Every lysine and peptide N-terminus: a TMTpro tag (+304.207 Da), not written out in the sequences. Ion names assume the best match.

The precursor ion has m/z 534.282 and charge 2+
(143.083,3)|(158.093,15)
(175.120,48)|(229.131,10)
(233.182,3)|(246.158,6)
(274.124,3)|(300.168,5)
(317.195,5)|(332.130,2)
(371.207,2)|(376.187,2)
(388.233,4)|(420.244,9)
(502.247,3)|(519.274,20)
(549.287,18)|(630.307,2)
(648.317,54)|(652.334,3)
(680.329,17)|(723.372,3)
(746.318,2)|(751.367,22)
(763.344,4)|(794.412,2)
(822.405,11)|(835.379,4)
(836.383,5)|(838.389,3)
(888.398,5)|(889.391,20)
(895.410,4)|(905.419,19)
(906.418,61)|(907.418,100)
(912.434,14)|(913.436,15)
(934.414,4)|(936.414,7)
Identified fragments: y1 = 175.12 | y2 = 246.16 | y3 = 317.20 | y4 = 388.23 | y5 = 519.27 | y6 = 648.32 | b1 = 420.24 | b2 = 549.29 | b3 = 680.33 | b4 = 751.37 | b5 = 822.41 | y1-NH3 = 158.09 | y2-NH3 = 229.13 | y3-NH3 = 300.17 | y4-NH3 = 371.21 | y5-NH3 = 502.25 | y6-H2O = 630.31 | a3 = 652.33 | a4 = 723.37 | a5 = 794.41 | internal AA = 143.08 | internal MAA = 274.12 | internal EMA = 332.13
Peptide candidates: {"DEMAAAR": "99%"}
Elemental formula: C37[13C]7H75N11[15N]2O15S | Monoisotopic mass: 1066.5402 Da | Cleavages seen: 6 of 6 | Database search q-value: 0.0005 | Organism: Mus musculus | Observed mass: 1066.549 Da | Order not shown by the fragments: none

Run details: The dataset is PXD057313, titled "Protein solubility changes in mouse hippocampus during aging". The sample under study is from Mus musculus. Recorded for this sample: run type: fraction series; material: hippocampus; fraction: 15. The digest was prepared with trypsin. Fragmentation: HCD; instrument: Orbitrap Exploris 480.